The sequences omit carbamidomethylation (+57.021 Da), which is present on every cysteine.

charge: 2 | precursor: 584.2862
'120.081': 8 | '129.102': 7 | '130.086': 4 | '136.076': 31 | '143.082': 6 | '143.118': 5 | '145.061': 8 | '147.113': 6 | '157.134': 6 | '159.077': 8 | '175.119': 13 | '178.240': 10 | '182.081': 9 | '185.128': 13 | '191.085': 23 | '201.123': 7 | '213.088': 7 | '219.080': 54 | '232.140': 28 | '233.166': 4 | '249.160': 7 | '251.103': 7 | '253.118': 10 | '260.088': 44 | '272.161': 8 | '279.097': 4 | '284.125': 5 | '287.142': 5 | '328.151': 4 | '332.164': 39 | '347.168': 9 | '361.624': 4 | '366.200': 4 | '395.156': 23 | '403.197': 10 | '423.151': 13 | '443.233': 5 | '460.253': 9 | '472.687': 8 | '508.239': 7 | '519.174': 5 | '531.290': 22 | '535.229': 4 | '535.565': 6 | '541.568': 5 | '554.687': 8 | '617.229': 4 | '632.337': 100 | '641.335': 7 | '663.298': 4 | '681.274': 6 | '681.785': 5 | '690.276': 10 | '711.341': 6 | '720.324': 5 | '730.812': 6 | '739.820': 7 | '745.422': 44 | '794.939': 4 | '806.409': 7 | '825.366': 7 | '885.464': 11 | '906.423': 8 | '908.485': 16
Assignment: SGDYITAIDGR, 99%
Precursor mass error: +0.9 ppm
Cleavages seen: 9 of 10
Measured neutral mass: 1166.558 Da
Residues the ladder does not order: S1-G2
Identified fragments: 136.076 immonium Y | 145.061 b2 | 157.134 internal-AI-CO | 175.119 y1 | 185.128 internal-AI | 232.140 y2 | 251.103 internal-DY-CO | 260.088 b3 | 279.097 internal-DY | 347.168 y3 | 395.156 a4 | 423.151 b4 | 460.253 y4 | 531.290 y5 | 632.337 y6 | 745.422 y7 | 908.485 y8

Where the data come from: The material is from Moorella thermoacetica ATCC 39073. Conditions of this sample: strain: ATCC 39073. The proteins were cleaved with trypsin. Data were collected with HCD fragmentation on Orbitrap Fusion Lumos.